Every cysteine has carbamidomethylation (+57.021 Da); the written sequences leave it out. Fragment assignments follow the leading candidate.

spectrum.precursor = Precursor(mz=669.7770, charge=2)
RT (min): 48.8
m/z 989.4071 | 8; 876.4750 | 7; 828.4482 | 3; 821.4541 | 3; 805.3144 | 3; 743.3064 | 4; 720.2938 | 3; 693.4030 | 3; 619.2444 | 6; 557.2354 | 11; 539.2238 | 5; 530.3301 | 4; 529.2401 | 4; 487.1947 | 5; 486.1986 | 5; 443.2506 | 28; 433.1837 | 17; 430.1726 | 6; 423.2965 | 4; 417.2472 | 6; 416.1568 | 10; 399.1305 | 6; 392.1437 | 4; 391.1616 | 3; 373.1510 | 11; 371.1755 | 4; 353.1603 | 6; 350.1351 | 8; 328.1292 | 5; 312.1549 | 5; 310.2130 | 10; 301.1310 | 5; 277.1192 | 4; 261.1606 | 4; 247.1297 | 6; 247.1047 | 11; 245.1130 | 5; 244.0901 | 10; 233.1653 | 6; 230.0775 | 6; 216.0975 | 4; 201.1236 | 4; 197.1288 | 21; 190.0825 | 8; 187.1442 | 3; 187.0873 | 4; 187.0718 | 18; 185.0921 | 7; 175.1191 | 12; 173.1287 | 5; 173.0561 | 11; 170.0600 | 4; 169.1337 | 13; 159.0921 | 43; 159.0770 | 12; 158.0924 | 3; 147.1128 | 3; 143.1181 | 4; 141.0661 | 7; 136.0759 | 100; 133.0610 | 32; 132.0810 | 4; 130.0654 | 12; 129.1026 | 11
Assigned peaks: y1 +N 133.0610, y2 +G 190.0825, y3 +G 247.1047, y4 +W 433.1837, y6 +DA 619.2444, y9 +PSW 989.4071, b2 +GE 187.0718, b3 +Y 350.1351, b6 +PSW 720.2938, y2-NH3 173.0561, y3-NH3 230.0775, y4-NH3 416.1568, y5-NH3 487.1947, a2 159.0770, internal-PS 185.0921, internal-WGG 301.1310, internal-WDA 373.1510, internal-DAWG 430.1726, internal-PSWD 486.1986, internal-PSWDA 557.2354, imm. Y 136.0759, imm. W 159.0921
Assignment: GEYPSWDAWGGN - 0.99
Modified residues: none
Theoretical neutral mass: 1337.5313 Da
Precursor error: +6.1 ppm
Bonds covered: 7 of 11
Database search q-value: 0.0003
Species: Homo sapiens
Termini: one end was not made by the enzyme
Order not shown by the fragments: G1-E2, P4-W6, D7-A8

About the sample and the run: The sample was obtained from Homo sapiens. Recorded for this sample: material: lens fiber cells; extract: urea-insoluble fraction; lens region: inner nucleus. Protease used: trypsin. The instrument in this experiment was Q Exactive; ions were fragmented by HCD.